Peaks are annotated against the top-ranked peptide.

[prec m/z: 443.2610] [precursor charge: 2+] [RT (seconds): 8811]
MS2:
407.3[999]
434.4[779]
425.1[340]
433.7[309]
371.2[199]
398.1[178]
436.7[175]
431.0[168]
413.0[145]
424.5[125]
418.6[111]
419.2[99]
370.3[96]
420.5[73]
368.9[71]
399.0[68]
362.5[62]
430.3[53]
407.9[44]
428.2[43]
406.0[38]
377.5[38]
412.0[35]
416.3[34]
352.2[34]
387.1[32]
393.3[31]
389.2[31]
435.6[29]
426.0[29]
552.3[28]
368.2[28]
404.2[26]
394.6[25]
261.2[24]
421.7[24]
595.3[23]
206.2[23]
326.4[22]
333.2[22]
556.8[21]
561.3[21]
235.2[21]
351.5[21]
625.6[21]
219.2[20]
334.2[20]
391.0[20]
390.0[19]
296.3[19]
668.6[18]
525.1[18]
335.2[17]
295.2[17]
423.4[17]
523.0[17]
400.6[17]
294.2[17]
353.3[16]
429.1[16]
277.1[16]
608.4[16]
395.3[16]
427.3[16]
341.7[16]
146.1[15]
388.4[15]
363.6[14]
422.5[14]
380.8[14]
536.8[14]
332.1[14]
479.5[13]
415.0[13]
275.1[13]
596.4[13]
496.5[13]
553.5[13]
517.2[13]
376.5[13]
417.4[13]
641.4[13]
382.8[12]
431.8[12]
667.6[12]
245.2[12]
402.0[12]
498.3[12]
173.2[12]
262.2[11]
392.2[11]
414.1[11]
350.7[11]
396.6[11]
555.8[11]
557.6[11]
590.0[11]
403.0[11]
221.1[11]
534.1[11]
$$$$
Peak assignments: -
Rank 1: no reliable match
Measured neutral mass: 884.507 Da

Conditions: Sample from Mus musculus. Recorded for this sample: strain: TtT/GF; material: cultured cells; silac mix: vehicle (light) and SB431542 TGFβ receptor I inhibitor (heavy); fraction: fraction 12. Proteolytic enzyme: trypsin. Data acquired on LTQ Orbitrap. The fragment scans are low resolution (about ±0.5 m/z).